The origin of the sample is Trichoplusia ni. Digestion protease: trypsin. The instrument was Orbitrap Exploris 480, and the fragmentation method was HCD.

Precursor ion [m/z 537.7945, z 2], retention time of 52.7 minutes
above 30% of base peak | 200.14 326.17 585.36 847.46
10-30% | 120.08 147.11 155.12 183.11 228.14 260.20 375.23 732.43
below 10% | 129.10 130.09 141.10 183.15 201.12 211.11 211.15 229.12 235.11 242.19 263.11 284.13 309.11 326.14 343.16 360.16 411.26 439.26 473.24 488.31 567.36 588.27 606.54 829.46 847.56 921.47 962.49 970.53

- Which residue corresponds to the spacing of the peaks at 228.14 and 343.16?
  Gap 115.02: aspartate (D), residue mass 115.03.

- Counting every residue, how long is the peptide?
  The peptide is 9 residues long.

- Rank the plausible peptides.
  NIDFPIDLK (0.99)

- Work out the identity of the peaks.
  imm. F at 120.08, y1-H2O+ at 129.10, y1-NH3+ at 130.09, y1+ at 147.11, PI-CO internal at 183.15, a2+ at 200.14, ID-CO internal at 201.12, b2-NH3+ at 211.11, PI internal at 211.15, b2+ at 228.14, ID internal at 229.12, DF-CO internal at 235.11, y2-H2O+ at 242.19, y2+ at 260.20, DF internal at 263.11, b3-NH3+ at 326.14, PID internal at 326.17, b3+ at 343.16, DFP internal at 360.16, y3+ at 375.23, PIDL internal at 439.26, IDFP internal at 473.24, y4+ at 488.31, y5-H2O+ at 567.36, y5+ at 585.36, y6+ at 732.43, y7-H2O+ at 829.46, y7+ at 847.46

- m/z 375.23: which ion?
  m/z 375.23 = y3+; the last 3 residues (DLK), charge 1+.

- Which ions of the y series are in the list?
  y1, y2, y3, y4, y5, y6 and y7.

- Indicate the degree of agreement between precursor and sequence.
  theoretical_mz=537.7951; error=-1.2 ppm.